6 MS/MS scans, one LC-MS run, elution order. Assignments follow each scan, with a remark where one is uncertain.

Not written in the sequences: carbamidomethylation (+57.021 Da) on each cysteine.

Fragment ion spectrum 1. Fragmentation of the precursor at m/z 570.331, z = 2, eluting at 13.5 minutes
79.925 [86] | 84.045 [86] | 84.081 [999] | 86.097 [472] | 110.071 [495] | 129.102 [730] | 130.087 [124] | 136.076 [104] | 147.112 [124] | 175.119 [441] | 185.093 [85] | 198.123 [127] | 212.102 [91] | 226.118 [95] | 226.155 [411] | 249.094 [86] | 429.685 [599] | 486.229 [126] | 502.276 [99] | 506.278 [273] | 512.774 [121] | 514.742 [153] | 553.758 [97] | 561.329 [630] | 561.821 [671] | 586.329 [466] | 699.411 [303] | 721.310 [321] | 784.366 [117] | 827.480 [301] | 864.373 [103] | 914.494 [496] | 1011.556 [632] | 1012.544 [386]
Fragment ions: y1 175.119, y6 586.329, y7 699.411, y8 827.480, y9 914.494, y10 1011.556, y10++ 506.278, b2 226.155, precursor-H2O++ 561.329, precursor-NH3++ 561.821, int PS 185.093, Imm-Q-NH3 84.045, Imm-K-NH3 84.081, Imm-L/I 86.097
Call: KPSQLTAPAAR
Posterior probability: 0.98
Also possible: n/a
Modified residues: none
Monoisotopic mass: 1138.6459 Da
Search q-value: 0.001

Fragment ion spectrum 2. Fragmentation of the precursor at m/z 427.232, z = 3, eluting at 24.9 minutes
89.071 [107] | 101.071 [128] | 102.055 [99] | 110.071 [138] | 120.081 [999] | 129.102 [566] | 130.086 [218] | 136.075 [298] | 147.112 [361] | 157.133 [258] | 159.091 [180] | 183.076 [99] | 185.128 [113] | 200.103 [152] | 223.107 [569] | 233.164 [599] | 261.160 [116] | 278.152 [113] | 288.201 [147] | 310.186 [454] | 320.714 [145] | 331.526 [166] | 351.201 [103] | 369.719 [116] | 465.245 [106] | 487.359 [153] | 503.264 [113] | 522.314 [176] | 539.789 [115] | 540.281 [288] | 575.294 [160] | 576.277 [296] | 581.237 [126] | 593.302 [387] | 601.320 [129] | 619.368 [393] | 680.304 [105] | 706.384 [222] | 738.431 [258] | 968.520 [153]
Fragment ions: y2 288.201, y4 522.314, y5 619.368, y5++ 310.186, y8+++ 331.526, a1 102.055, Imm-H 110.071, Imm-Y 136.075
Call: ETGPYIPPHLR
Posterior probability: 0.65
Also possible: n/a

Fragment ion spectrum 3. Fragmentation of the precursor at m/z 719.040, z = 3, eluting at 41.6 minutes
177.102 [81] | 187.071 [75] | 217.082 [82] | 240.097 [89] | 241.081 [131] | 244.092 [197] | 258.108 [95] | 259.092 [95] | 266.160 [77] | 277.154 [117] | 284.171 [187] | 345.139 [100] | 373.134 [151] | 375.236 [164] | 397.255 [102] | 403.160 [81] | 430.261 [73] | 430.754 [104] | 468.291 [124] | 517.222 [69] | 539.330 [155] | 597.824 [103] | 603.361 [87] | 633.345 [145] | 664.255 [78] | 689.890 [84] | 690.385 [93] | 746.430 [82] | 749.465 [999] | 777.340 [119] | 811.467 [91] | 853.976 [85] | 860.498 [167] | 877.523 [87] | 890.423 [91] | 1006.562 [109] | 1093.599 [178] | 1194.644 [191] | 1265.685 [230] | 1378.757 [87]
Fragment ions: y2 284.171, y3 397.255, y4 468.291, y5 539.330, y7 749.465, y7++ 375.236, y8 877.523, y9 1006.562, y10 1093.599, y11 1194.644, y11++ 597.824, y12 1265.685, y12++ 633.345, y13 1378.757, y13++ 689.890, y14++ 746.430, b3 244.092, b4 373.134, b6 664.255, b7 777.340, b8 890.423, y2-H2O 266.160, y8-NH3 860.498, y8-NH3++ 430.754, a4 345.139, int GE 187.071, int SE 217.082, int EQ-H2O 240.097, int EE-H2O 241.081, int EQ 258.108, int EE 259.092, int YL 277.154, int PLAALH 603.361
Call: GGEEQYLIATSEQPLAALHK
Posterior probability: 0.99
Also possible: n/a
Modified residues: none
Monoisotopic mass: 2154.0957 Da
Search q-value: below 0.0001

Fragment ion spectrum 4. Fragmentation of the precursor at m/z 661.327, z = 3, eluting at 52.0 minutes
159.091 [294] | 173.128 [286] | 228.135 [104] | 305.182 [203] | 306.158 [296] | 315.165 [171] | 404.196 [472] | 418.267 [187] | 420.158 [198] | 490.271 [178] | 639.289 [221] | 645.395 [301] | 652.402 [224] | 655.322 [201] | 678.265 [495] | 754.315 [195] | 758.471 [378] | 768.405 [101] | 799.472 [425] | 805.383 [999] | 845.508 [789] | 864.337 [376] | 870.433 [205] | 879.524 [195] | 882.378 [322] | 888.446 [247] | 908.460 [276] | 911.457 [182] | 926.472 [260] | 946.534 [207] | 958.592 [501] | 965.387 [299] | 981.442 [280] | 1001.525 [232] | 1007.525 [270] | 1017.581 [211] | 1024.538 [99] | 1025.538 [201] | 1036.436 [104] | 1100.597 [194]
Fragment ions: y3 404.196, y5 678.265, y6 864.337, y7 965.387, y8 1036.436, b6 652.402, b7 799.472, b8 946.534, b9 1017.581, b10-H2O 1100.597, precursor-H2O+++ 655.322, Imm-W 159.091
Call: KPVIVDFFATWCNPCK
Posterior probability: 0.90
Also possible: n/a
Modified residues: only the fixed ones
Monoisotopic mass: 1980.9590 Da
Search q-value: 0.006
Likely co-fragmented peptide: RLEDLSSSIVQDFADMR [z=3] - y2 306.158, y5 639.289, y6 754.315, y7 882.378, b8 888.446, y8 981.442, b9 1001.525

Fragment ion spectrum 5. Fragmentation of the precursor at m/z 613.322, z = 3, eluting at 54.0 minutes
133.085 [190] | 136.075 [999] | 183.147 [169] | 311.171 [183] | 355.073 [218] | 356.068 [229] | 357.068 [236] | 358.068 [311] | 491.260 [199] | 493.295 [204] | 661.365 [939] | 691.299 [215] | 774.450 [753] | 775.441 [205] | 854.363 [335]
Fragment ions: y4 491.260, y6 661.365, y7 774.450, b6 691.299, b7 854.363, Imm-Y 136.075
Call: FSNNVEYPLLGLGTWK
Posterior probability: 0.90
Also possible: n/a
Modified residues: none
Monoisotopic mass: 1836.9410 Da
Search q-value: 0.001

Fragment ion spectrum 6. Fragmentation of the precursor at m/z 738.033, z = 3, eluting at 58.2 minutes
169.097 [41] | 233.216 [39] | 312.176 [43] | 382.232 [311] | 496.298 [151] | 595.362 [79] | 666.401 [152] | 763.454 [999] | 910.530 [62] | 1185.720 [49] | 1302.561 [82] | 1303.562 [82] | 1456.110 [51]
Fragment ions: none made
Call: no peptide assigned

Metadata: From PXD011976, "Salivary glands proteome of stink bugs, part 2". Sample: Nezara viridula. Salivary gland proteomes of two phytophagous stink bugs, the invasive brown marmorated stink bug and the native southern green stink bug, were characterised by LC-MS/MS to compare salivary protein functions relevant to plant-insect interactions. This part of the dataset holds the southern green stink bug sample. Salivary glands from four mature females dissected, crushed and sonicated in extraction buffer; reduced, alkylated, cleaned up with a 2D Clean-Up Kit, digested in solution with trypsin; LC-MS/MS on Q Exactive Plus, positive ion mode. Sample conditions: material: salivary glands; sex and stage: mature female; extract: soluble protein extract, trypsin digest. Protease for the digest: trypsin. Instrument of acquisition: Q Exactive Plus.